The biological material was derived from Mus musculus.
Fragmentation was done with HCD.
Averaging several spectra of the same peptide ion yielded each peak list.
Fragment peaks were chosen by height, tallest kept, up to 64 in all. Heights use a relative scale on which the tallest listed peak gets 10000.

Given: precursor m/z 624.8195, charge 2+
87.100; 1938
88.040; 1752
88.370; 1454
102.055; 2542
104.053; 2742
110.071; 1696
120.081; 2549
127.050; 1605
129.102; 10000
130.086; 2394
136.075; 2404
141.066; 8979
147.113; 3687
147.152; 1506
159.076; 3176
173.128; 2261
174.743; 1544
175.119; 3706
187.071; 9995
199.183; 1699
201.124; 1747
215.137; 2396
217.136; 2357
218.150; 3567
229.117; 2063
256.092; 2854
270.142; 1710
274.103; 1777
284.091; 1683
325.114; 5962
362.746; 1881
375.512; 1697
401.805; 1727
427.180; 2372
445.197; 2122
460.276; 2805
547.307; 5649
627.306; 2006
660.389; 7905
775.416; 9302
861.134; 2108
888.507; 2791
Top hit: ADSSLDLSELAK, almost certain
PTMs: none
Molecular formula: C52H89N13O22
Calculated mass: 1247.6245 Da
Explained intensity: 56%
Backbone bonds with an ion: 9 of 11
Order taken from the database: A1-D2, E9-L10
Labelled peaks: 88.040 -> imm(D); 102.055 -> imm(E); 129.102 -> y1-H2O; 130.086 -> y1-NH3; 147.113 -> y1; 159.076 -> a2; 187.071 -> b2; 201.124 -> y2-NH3; 218.150 -> y2; 229.117 -> internal-LD; 256.092 -> b3-H2O; 274.103 -> b3; 445.197 -> internal-DLSE; 460.276 -> y4; 547.307 -> y5; 660.389 -> y6; 775.416 -> y7; 888.507 -> y8